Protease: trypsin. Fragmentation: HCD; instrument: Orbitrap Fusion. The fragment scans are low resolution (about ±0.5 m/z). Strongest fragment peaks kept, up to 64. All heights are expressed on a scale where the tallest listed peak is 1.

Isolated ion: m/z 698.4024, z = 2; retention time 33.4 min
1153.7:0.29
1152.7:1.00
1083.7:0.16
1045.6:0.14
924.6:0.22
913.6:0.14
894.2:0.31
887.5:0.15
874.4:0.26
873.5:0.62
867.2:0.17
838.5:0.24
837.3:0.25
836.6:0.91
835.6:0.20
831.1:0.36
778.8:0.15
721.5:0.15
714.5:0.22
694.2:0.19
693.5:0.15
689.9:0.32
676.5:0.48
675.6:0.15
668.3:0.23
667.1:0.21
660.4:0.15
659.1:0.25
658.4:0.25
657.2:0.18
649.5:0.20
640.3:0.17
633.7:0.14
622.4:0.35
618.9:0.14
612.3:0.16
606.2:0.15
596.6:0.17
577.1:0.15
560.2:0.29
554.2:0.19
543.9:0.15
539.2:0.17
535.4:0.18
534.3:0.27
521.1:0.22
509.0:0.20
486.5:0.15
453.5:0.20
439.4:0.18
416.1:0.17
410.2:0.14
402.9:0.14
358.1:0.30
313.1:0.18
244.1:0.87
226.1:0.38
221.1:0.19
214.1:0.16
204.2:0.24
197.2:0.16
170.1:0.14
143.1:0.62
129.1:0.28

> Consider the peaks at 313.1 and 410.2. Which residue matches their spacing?
With a residue mass of 97.1, proline (P) matches the gap of 97.1.

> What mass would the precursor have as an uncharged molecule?
Result 1394.790 Da; calc: (m/z − 1.00728) × 2.

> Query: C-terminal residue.
The residue is lysine (K).

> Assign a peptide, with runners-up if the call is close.
1. GRVPVIVDTTNPK, confident, 99%

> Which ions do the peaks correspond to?
129.1,y1-H2O
197.2,b2-NH3
214.1,b2
226.1,y2-H2O
244.1,y2
313.1,b3
358.1,y3
410.2,b4
560.2,y5
622.4,b6
721.5,b7
836.6,b8
887.5,y8
1083.7,y10
1152.7,b11
1153.7,b11 isotope

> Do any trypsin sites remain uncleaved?
The number of missed sites is 1: after R2.

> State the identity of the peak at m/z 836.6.
The annotation at m/z 836.6 is b8, which stands for the first 8 residues (GRVPVIVD), charge 1+.

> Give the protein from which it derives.
AMP-binding protein (KEC54_21200, A0AAX3WDW5), residues 746 to 758.